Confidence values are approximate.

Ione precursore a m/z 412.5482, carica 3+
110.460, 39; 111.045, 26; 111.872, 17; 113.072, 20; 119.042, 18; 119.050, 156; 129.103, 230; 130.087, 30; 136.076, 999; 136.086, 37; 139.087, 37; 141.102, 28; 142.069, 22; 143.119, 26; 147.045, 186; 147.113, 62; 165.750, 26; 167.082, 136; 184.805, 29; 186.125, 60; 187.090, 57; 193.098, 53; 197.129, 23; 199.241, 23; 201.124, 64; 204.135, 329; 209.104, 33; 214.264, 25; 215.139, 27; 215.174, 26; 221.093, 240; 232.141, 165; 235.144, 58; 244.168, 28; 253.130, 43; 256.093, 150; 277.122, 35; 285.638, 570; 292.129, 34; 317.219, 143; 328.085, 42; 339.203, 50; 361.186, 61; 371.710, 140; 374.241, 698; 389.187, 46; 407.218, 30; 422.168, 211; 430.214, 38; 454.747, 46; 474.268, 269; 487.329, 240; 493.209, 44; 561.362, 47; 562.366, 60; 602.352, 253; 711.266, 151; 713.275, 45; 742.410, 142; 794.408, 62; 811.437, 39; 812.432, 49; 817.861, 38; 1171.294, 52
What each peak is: y1-18 (129.103), y1-17 (130.087), imm(Y) (136.076), y1 (147.113), y2-18 (186.125), a2 (193.098), y2 (204.135), b2 (221.093), y5^2 (244.168), b3 (292.129), y3 (317.219), a4 (361.186), y8-18^2 (371.710), y4 (374.241), b4 (389.187), y5 (487.329), y6 (602.352), y8-18 (742.410)
Match: YGAPSSADLGLGK, probability 99%
Mods: none | Formula: C54H86N14O19 | Precursor mass error: +2.8 ppm | Bonds covered: 9 of 12 | From protein: Ataxin-1 (ATXN1, P54253) | Precursor neutral mass: 1234.623 Da | Order not shown by the fragments: Y1-G2, S5-A7

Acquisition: Biological source: Homo sapiens. Protein digestion was performed with trypsin. The method of fragmentation was HCD.